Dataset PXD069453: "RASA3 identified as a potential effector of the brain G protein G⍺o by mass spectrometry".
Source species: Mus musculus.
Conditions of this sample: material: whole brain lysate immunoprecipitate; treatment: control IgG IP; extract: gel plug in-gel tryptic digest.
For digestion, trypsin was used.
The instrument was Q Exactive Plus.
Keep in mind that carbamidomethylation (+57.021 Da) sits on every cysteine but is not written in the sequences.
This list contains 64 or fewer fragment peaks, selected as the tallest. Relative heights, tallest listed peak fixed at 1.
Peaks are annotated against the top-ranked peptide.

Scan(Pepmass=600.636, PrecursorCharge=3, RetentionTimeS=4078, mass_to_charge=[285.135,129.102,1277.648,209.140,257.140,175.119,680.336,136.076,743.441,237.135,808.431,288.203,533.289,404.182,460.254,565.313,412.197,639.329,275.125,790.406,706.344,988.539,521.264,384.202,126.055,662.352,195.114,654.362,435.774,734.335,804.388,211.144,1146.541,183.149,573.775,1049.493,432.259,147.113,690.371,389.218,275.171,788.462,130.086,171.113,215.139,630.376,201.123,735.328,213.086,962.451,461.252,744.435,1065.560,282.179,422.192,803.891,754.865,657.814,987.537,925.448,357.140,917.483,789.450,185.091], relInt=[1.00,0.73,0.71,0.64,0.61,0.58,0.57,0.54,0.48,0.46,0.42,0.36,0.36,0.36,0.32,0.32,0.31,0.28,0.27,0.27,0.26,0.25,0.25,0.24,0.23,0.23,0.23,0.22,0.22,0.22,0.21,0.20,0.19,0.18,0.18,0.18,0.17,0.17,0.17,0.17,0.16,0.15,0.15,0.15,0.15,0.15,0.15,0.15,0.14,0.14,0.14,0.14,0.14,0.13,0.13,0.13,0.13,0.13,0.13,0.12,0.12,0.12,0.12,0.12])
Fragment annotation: 175.119 [y1], 432.259 [y3], 662.352 [y5], 790.406 [y7], 962.451 [y9], 1049.493 [y10], 1146.541 [y11], 573.775 [y11^2], 657.814 [y13^2], 706.344 [y14^2], 754.865 [y15^2], 195.114 [b2], 389.218 [b4], 654.362 [b7], 565.313 [b6-H2O], 804.388 [b17-H2O^2], 357.140 [PSGD internal], 460.254 [PPPPA internal]
Rank 1: PPPPPPAPSGDGATEKER [firm, 99%]
Mods: none
Chemical formula: C78H122N22O27
Monoisotopic mass: 1798.8850 Da
Intensity explained: 24%
Bond coverage: 11 of 17
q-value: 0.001
From protein: Neurabin-2 (Ppp1r9b, Q6R891)
Cleavage: one end was not made by the enzyme
Order not fixed by the main ion series: P6-A7, G10-D11, G12-A13, T14-E15, K16-E17